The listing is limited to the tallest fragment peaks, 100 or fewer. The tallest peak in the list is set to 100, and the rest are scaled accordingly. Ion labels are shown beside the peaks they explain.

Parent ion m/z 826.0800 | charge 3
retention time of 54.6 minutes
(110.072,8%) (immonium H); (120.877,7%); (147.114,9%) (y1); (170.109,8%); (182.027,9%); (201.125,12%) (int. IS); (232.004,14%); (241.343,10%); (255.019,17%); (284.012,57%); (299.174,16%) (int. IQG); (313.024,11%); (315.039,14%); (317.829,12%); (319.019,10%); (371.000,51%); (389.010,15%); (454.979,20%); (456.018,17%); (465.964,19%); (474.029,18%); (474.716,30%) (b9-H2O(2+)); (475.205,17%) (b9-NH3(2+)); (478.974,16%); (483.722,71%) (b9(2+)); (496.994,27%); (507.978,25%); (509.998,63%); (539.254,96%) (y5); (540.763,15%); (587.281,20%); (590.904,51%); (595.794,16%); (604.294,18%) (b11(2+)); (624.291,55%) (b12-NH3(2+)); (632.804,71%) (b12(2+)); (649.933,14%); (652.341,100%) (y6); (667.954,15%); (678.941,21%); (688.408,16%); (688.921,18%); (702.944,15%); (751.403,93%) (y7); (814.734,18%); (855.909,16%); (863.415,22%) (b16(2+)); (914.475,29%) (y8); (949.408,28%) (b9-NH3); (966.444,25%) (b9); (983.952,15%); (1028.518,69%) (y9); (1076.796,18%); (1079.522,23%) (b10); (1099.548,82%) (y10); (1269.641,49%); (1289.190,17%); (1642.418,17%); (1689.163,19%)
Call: QQAEHSAVDIQGLANYVISTM(ox)GK
Chance of being right: 99%
Molecular formula: C105H170N30O37S
Theoretical neutral mass: 2475.2064 Da
Error: +4.8 ppm
Backbone bonds with an ion: 11 of 22
Protein match: T-complex protein 11-like protein 2 (TCP11L2, Q8N4U5)
Species: Homo sapiens
Observed mass: 2475.218 Da

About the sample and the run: Sample from Homo sapiens. The peptides result from digestion with trypsin. Fragmented using HCD.